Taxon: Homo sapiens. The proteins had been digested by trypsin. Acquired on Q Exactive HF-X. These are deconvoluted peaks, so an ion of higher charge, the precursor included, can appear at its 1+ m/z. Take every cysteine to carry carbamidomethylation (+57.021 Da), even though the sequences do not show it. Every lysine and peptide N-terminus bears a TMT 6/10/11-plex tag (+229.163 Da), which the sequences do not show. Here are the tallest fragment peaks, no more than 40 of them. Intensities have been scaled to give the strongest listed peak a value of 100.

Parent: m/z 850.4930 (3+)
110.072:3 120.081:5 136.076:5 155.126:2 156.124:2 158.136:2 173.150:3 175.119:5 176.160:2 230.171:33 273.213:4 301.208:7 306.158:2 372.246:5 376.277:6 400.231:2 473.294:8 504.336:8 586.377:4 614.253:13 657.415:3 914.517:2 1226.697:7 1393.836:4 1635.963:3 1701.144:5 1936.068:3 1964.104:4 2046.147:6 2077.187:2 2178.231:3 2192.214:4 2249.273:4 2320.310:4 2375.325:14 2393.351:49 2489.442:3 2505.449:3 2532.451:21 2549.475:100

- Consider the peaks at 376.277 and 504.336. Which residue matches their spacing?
  Gap of 128.059 observed, consistent with residue mass 128.059 for glutamine (Q).

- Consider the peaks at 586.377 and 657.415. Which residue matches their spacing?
  The gap is 71.038, which matches alanine (A), residue mass 71.037.

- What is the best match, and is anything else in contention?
    AATLAQELEKFNRDQK (99%)

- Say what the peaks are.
  120.081 (immonium F), 230.171 (tag ion), 273.213 (a1), 301.208 (b1), 372.246 (b2), 376.277 (y1), 473.294 (b3), 504.336 (y2), 586.377 (b4), 657.415 (b5), 914.517 (b7), 1393.836 (y7), 1635.963 (y9), 1964.104 (y12), 2046.147 (b14), 2077.187 (y13), 2178.231 (y14), 2249.273 (y15), 2549.475 (prec)

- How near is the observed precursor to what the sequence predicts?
  A theoretical m/z of 850.4933 puts the error at -0.4 ppm.

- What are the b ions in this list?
  b1, b2, b3, b4, b5, b7 and b14.

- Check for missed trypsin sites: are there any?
  n = 2; after K10 and R13.